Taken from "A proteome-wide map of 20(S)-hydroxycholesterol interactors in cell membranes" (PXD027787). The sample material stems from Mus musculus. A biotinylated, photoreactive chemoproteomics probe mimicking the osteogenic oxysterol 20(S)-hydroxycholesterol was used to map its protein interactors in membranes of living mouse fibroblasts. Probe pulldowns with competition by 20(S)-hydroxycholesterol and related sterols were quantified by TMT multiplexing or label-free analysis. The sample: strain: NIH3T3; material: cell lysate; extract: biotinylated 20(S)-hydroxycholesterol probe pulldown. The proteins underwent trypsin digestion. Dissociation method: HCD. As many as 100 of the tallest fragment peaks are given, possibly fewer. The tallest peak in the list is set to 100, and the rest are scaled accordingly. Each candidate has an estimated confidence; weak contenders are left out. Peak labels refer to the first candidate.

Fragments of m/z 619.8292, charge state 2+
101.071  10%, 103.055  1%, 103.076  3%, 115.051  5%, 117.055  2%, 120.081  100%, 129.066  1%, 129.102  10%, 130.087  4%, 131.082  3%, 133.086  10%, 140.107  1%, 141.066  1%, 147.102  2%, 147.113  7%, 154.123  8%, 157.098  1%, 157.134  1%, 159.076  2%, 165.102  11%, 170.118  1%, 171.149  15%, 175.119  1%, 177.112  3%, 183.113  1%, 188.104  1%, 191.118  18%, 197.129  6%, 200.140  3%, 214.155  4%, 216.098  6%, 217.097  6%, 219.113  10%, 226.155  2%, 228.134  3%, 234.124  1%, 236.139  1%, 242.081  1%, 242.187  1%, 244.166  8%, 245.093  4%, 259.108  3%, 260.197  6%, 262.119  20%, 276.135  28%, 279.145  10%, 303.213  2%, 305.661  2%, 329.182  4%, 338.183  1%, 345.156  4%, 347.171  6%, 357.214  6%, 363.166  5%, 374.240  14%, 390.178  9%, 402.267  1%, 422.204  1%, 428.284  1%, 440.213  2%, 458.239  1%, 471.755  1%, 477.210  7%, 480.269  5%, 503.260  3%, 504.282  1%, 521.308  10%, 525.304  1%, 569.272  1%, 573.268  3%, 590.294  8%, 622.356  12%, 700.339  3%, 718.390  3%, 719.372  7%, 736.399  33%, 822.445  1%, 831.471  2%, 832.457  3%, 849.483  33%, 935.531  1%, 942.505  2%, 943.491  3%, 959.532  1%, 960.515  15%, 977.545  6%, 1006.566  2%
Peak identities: [(147.113, "y1 +K"), (260.197, "y2 +L"), (374.240, "y3 +N"), (521.308, "y4 +F"), (622.356, "y5 +T"), (736.399, "y6 +N"), (849.483, "y7 +I"), (977.545, "y8 +Q"), (115.051, "b1 +[+43.0058]-A"), (262.119, "b2 +F"), (390.178, "b3 +Q"), (503.260, "b4 +I"), (129.102, "y1-18"), (130.087, "y1-17"), (242.187, "y2-18"), (357.214, "y3-17"), (504.282, "y4-17"), (718.390, "y6-18"), (719.372, "y6-17"), (831.471, "y7-18"), (832.457, "y7-17"), (959.532, "y8-18"), (960.515, "y8-17"), (480.269, "y8-18(2+)"), (700.339, "b6-18"), (234.124, "a2"), (188.104, "int. NT-28"), (200.140, "int. IN-28"), (216.098, "int. NT"), (228.134, "int. IN"), (276.135, "int. FQ"), (329.182, "int. INT"), (345.156, "int. NTF-18"), (363.166, "int. NTF"), (477.210, "int. NTFN"), (101.071, "imm(Q)"), (120.081, "imm(F)")]
Peptide call: [+43.0058]-AFQINTFNLK [0.85]; alternatively something unlisted [0.15]
Modifications: carbamylation on the N-terminus | Calculated mass: 1237.6455 Da | Precursor mass error: -1.4 ppm | Share of listed intensity explained: 68% | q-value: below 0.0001 | Protein's organism: Mus musculus | Order not shown by the fragments: none